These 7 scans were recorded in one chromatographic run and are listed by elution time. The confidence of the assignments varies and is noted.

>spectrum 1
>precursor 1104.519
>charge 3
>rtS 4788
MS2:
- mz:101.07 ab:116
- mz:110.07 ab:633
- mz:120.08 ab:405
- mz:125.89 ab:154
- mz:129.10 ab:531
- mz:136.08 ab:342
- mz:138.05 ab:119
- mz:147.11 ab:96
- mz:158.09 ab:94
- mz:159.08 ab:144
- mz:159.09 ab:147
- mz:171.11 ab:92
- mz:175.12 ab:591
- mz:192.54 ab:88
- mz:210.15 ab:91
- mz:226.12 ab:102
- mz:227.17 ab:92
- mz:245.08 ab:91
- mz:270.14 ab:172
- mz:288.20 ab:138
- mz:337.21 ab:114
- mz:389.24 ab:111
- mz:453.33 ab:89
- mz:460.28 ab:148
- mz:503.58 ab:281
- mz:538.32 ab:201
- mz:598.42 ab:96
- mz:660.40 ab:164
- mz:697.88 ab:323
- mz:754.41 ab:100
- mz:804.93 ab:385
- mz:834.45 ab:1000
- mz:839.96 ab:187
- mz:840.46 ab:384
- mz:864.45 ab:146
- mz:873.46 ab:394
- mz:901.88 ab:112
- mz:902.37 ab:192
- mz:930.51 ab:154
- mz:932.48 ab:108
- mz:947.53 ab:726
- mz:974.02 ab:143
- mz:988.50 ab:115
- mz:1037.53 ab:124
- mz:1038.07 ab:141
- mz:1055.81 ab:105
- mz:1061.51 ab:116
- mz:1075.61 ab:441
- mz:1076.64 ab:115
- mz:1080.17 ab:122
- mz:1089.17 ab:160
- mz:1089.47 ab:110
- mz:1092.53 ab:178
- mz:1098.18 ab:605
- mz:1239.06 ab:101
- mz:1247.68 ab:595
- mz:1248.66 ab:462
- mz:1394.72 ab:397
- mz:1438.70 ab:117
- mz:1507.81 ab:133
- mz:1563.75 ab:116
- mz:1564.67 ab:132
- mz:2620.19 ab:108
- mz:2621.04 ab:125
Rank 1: TCVADESAENCDKSLHTLFGDKLC[Propionamide]TVATLR [0.40]
Annotated peaks: 110.07 -> H immonium, 120.08 -> F immonium, 158.09 -> y1-NH3, 159.08 -> int. SA, 171.11 -> int. VA, 175.12 -> y1, 245.08 -> int. DE, 288.20 -> y2, 389.24 -> y3, 460.28 -> y4, 538.32 -> y9++, 660.40 -> y6, 697.88 -> y12++, 754.41 -> y13++, 804.93 -> y14++, 834.45 -> y7, 864.45 -> y15-H2O++, 873.46 -> y15++, 930.51 -> y8-NH3, 947.53 -> y8, 1075.61 -> y9, 1247.68 -> y11, 1394.72 -> y12, 1507.81 -> y13

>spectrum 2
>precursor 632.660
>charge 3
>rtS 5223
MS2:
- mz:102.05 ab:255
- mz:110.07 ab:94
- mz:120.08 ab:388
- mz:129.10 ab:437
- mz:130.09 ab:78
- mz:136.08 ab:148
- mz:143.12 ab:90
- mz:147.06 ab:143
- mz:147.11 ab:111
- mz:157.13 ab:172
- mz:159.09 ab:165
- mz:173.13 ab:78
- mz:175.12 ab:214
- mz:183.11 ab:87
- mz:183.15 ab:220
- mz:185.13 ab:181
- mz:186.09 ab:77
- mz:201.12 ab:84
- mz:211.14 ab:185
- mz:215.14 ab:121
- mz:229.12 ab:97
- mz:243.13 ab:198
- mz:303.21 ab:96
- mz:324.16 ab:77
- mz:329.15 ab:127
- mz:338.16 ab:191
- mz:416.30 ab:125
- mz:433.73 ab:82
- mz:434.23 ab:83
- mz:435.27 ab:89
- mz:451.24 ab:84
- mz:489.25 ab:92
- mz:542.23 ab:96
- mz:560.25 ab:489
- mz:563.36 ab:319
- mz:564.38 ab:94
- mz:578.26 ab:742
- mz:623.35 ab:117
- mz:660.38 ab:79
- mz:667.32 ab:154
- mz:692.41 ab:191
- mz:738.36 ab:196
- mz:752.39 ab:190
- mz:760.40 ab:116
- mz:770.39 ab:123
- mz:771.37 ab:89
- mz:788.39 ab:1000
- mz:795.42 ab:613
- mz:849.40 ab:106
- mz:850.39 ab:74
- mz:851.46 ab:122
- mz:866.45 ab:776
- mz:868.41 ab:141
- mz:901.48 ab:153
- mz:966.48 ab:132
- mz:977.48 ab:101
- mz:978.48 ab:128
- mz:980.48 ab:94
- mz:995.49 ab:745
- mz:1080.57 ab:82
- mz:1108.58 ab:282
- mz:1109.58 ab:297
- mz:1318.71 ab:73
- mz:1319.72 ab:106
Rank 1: KC[Propionamide]STSPLLEACEFLRK [0.70]
Annotated peaks: 102.05 -> E immonium, 120.08 -> F immonium, 129.10 -> y1-H2O, 130.09 -> y1-NH3, 147.11 -> y1, 183.15 -> int. PL-CO, 211.14 -> int. PL, 215.14 -> int. LE-CO, 243.13 -> int. LE, 303.21 -> y2, 329.15 -> b6-H2O++, 338.16 -> b6++, 416.30 -> y3, 433.73 -> y7++, 434.23 -> y7++ isotope, 451.24 -> b8++, 489.25 -> y8-H2O++, 560.25 -> b5-H2O, 563.36 -> y4, 578.26 -> b5, 692.41 -> y5, 760.40 -> a7, 770.39 -> b7-H2O, 771.37 -> b7-NH3, 788.39 -> b7, 795.42 -> y6, 866.45 -> y7, 901.48 -> b8, 977.48 -> y8-H2O, 995.49 -> y8, 1108.58 -> y9, 1109.58 -> y9 isotope, 1318.71 -> y11, 1319.72 -> y11 isotope

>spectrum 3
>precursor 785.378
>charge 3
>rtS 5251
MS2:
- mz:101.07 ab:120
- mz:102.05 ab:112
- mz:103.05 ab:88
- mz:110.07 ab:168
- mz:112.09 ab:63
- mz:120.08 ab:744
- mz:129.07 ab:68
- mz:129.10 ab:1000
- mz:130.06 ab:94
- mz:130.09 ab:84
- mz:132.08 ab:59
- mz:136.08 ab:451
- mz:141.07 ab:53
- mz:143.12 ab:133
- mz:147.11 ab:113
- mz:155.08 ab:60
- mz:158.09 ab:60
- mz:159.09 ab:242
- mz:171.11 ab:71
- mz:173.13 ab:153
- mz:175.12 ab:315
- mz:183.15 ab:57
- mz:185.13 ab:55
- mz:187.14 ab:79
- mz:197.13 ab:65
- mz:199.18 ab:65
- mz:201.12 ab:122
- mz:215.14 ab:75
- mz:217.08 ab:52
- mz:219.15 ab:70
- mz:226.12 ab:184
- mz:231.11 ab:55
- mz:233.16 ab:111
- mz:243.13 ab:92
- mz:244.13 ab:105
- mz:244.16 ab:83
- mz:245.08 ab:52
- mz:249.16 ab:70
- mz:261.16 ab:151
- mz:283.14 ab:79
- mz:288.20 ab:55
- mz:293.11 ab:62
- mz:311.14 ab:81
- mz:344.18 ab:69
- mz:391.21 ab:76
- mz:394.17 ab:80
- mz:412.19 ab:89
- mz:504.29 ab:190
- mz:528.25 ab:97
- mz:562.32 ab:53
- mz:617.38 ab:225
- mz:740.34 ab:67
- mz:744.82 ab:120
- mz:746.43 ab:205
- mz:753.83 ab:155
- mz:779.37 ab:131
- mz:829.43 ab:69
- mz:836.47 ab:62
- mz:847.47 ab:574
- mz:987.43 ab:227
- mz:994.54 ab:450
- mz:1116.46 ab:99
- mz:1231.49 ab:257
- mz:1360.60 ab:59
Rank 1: AGENRWGTDEDKFTEILCLR at M+1 [0.99]
Explained intensity: 53%; Backbone bonds with an ion: 13 of 19
Annotated peaks: 101.07 -> a2, 102.05 -> E immonium, 112.09 -> R-NH3 immonium, 120.08 -> F immonium, 129.07 -> b2, 158.09 -> y1-NH3, 159.09 -> W immonium, 175.12 -> y1, 215.14 -> int. EI-CO, 217.08 -> int. TD, 243.13 -> int. EI, 244.13 -> int. DK, 245.08 -> int. DE, 288.20 -> y2, 344.18 -> int. TEI, 391.21 -> y3, 504.29 -> y4, 528.25 -> b5, 617.38 -> y5, 744.82 -> b13-H2O++, 746.43 -> y6, 753.83 -> b13++, 779.37 -> p-NH3+++, 847.47 -> y7, 987.43 -> b9, 994.54 -> y8, 1116.46 -> b10, 1231.49 -> b11

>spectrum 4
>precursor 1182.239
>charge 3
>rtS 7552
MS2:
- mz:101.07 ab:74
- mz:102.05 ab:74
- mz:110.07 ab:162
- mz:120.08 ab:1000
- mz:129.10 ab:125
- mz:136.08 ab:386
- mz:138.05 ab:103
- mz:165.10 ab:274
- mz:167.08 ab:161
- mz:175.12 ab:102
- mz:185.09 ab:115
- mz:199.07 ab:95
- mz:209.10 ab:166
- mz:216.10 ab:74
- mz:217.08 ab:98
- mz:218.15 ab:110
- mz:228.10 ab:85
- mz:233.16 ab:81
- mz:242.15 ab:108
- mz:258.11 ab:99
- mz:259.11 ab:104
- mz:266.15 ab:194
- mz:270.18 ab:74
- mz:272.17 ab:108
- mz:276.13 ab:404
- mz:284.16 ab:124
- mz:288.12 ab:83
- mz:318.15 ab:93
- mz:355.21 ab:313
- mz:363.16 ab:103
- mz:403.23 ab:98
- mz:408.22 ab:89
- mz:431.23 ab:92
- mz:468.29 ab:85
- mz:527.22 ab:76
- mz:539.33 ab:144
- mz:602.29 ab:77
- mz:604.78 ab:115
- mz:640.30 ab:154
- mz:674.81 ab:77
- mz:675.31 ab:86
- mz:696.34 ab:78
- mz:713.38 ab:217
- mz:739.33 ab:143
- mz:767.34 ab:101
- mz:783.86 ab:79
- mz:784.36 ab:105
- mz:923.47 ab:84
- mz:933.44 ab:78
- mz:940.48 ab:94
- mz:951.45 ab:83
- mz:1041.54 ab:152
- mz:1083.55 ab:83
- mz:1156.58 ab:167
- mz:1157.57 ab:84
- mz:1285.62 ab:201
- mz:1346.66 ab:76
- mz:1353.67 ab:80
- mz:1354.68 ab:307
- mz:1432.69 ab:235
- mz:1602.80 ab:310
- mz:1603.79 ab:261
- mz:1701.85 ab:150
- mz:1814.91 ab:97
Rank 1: FQSSAVM[Oxidation]ALQEAREAYLVGLFEDTN[Deamidated]LCAIHAK at M+2 [0.60]; or FQSSAVM[Oxidation]ALQEAREAYLVGLFEDTNLCAIHAK at M+3 [0.20]; or FQSSAVM[Oxidation]ALQ[Deamidated]EAREAYLVGLFEDTNLCAIHAK at M+2 [0.10]
Annotated peaks for the leading candidate: 101.07 -> Q immonium, 102.05 -> E immonium, 110.07 -> H immonium, 120.08 -> F immonium, 129.10 -> y1-H2O, 136.08 -> Y immonium, 218.15 -> y2, 259.11 -> b2-NH3, 270.18 -> int. LVG, 276.13 -> b2, 318.15 -> int. AVM[Oxidation], 355.21 -> y3, 363.16 -> b3, 431.23 -> int. VM[Oxidation]AL, 468.29 -> y4, 539.33 -> y5, 602.29 -> b6-H2O, 767.34 -> b7, 923.47 -> a9, 933.44 -> b9-H2O, 951.45 -> b9

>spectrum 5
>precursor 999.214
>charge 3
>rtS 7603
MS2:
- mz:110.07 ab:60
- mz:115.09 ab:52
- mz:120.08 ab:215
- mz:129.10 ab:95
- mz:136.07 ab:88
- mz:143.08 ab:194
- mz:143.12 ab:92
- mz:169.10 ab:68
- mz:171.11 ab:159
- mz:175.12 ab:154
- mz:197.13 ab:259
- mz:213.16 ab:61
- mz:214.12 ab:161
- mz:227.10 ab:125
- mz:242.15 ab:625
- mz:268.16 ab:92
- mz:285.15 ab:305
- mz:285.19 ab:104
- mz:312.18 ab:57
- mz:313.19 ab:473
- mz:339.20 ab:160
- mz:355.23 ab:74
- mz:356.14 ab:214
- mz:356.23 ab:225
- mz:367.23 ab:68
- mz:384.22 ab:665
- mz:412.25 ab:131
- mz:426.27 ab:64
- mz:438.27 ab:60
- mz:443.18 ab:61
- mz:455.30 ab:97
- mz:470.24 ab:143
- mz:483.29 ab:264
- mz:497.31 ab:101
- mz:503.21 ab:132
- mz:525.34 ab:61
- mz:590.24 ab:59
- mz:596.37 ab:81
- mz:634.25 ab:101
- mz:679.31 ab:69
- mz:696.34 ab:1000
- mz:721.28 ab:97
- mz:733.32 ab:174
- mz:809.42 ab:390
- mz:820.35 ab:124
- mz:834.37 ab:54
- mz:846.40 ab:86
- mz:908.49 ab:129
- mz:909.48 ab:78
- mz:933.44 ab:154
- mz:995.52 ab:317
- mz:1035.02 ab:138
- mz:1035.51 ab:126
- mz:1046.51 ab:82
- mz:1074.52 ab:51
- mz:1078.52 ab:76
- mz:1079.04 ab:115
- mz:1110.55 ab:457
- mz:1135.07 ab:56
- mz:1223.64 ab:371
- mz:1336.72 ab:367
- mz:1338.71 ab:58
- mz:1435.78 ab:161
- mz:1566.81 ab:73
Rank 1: AAVAAVLSPEEFMVLLDSVLPESAHRLK at M+3 [0.60]
Annotated peaks: 110.07 -> H immonium, 115.09 -> a2, 120.08 -> F immonium, 129.10 -> y1-H2O, 143.08 -> b2, 242.15 -> b3, 285.19 -> a4, 313.19 -> b4, 355.23 -> int. AAVL, 356.14 -> int. PEE, 356.23 -> a5, 384.22 -> b5, 443.18 -> int. SPEE, 455.30 -> a6, 483.29 -> b6, 503.21 -> int. PEEF, 596.37 -> b7, 634.25 -> int. PEEFM, 733.32 -> int. PEEFMV

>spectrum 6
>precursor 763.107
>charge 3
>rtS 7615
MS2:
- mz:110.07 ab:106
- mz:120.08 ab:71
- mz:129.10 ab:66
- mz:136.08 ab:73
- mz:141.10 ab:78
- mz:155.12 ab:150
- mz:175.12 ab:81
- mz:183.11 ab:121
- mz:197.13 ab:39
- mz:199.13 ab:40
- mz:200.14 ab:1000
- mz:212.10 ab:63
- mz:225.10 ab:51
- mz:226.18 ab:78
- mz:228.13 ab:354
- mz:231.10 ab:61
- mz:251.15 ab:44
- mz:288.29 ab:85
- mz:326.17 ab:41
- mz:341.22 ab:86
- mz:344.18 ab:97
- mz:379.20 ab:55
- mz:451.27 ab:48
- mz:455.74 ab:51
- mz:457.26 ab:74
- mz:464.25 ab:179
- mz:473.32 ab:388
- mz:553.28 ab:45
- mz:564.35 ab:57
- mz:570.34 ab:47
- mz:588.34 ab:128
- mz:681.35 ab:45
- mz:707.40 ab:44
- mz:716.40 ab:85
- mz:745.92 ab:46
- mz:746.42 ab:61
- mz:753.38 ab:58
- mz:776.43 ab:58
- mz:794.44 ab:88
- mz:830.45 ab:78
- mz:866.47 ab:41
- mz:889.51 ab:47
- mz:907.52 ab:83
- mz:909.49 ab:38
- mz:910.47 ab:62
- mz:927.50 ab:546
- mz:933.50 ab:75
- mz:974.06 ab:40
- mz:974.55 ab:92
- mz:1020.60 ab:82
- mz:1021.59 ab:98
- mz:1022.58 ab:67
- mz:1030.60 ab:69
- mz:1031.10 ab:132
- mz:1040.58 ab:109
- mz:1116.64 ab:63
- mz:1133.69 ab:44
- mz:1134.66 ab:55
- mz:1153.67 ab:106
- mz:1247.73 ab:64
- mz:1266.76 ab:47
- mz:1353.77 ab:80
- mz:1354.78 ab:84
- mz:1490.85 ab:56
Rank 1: NIITEIIHSILLPNQN[Deamidated]GKLR [0.98]
Explained intensity: 70%; Backbone bonds with an ion: 13 of 19
Annotated peaks: 110.07 -> H immonium, 175.12 -> y1, 200.14 -> a2, 212.10 -> int. PN, 225.10 -> int. HS, 228.13 -> b2, 231.10 -> int. TE, 251.15 -> int. IH, 326.17 -> int. ITE-H2O, 341.22 -> b3, 344.18 -> int. ITE, 451.27 -> int. IIHS, 455.74 -> y8-NH3++, 457.26 -> int. IITE, 464.25 -> y8++, 473.32 -> y4, 588.34 -> y5, 716.40 -> y6, 745.92 -> y13++, 746.42 -> y13++ isotope, 830.45 -> y7, 910.47 -> y8-NH3, 927.50 -> y8, 974.06 -> y17++, 1030.60 -> y18++, 1031.10 -> y18++ isotope, 1040.58 -> y9, 1116.64 -> b10-H2O, 1134.66 -> b10, 1153.67 -> y10, 1247.73 -> b11, 1266.76 -> y11, 1353.77 -> y12, 1354.78 -> y12 isotope, 1490.85 -> y13

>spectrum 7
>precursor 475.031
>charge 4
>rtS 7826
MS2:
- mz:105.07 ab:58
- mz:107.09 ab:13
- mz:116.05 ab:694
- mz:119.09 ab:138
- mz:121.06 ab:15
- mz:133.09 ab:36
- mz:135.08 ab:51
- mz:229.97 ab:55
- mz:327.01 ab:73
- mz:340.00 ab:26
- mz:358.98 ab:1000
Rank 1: no peptide assigned

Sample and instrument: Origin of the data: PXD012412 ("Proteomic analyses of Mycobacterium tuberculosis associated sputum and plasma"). The study covers Mycobacterium tuberculosis and Homo sapiens. Proteomic survey of sputum and blood plasma from people with active tuberculosis, latent tuberculosis and healthy individuals, aiming to find biomarkers that distinguish infection outcomes. Conditions of this sample: extract: FASP tryptic digest. Protein digestion was performed with trypsin. Note that the data were acquired on Q Exactive with HCD fragmentation.